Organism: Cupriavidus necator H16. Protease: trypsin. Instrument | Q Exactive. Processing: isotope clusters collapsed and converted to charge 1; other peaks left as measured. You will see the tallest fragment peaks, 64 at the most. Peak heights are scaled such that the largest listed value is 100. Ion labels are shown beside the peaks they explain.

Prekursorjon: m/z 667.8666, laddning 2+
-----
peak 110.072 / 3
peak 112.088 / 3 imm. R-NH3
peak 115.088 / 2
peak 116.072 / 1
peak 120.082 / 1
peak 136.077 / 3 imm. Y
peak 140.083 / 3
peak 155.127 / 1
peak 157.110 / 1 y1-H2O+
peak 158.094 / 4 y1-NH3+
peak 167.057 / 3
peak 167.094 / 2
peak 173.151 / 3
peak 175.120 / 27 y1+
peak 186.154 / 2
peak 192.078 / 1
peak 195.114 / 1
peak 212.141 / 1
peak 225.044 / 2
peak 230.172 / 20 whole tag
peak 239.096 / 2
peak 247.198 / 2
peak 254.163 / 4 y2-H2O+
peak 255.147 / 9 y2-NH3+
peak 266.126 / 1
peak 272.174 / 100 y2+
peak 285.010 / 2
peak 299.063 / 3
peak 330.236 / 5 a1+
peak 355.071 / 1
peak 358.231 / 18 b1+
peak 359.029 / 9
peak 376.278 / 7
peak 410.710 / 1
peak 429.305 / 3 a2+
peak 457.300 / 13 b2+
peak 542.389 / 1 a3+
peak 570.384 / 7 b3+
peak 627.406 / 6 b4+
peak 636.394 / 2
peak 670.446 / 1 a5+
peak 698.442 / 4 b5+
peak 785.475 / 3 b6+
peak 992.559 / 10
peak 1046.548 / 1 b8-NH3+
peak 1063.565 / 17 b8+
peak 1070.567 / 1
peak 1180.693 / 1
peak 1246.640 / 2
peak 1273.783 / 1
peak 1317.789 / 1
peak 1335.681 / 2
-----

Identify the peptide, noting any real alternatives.
[TMT6plex]-QVLGASYDPR [99%]

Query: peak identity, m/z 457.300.
m/z 457.300 is assigned as b2+, that is, the first 2 residues (QV), charge 1+.

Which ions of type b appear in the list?
b1, b2, b3, b4, b5, b6 and b8.

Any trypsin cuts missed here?
Zero.